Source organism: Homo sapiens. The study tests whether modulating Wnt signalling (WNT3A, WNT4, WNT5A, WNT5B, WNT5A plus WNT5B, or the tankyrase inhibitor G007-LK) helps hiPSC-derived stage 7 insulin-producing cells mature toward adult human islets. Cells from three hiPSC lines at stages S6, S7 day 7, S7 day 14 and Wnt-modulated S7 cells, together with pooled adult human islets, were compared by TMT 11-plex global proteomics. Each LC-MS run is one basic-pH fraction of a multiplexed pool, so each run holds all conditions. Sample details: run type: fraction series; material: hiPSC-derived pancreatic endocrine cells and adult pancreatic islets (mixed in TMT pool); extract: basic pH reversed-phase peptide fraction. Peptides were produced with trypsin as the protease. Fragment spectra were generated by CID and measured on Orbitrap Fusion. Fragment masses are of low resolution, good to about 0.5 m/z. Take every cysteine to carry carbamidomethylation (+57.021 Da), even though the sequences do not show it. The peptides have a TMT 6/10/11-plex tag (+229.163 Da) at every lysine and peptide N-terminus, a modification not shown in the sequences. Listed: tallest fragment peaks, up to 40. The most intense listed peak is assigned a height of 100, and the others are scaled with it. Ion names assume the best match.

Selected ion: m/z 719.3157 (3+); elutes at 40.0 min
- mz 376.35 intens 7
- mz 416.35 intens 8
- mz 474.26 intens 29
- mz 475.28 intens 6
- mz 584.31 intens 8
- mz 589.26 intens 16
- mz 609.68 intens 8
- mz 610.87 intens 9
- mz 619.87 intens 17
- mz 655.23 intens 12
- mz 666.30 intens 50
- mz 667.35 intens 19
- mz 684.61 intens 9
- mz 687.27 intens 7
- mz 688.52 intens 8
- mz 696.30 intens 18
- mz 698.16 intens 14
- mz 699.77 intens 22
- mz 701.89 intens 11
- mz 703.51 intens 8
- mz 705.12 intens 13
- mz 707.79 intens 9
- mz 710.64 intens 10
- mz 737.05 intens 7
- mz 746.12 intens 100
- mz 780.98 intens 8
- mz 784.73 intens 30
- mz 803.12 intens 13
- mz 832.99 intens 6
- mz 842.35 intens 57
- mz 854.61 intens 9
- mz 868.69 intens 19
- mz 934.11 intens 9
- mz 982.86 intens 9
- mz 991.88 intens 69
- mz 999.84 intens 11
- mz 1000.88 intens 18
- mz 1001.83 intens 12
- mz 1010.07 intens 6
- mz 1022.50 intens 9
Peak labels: 474.26 [b2]; 475.28 [b2 iso1]; 589.26 [b3]; 666.30 [y6]; 667.35 [y6 iso1]; 688.52 [b10++]; 737.05 [b11-H2O++]; 746.12 [b11++]; 784.73 [y14++]; 803.12 [b13++]; 832.99 [y15-H2O++]; 842.35 [y15++]; 868.69 [b14++]; 934.11 [b15++]; 991.88 [b16++]
Hits:
1. EDDRSWQGTADGGMMDR [99%]
Modified residues: only the fixed ones | Formula: C83[13C]4H135N26[15N]O33S2 | Calculated mass: 2154.9262 Da | Precursor error: -0.4 ppm | Share of listed intensity explained: 62% | Source protein: Scaffold attachment factor B1 (SAFB, Q15424) | Residues: 828-844 | Order not shown by the fragments: E1-D2, R4-A10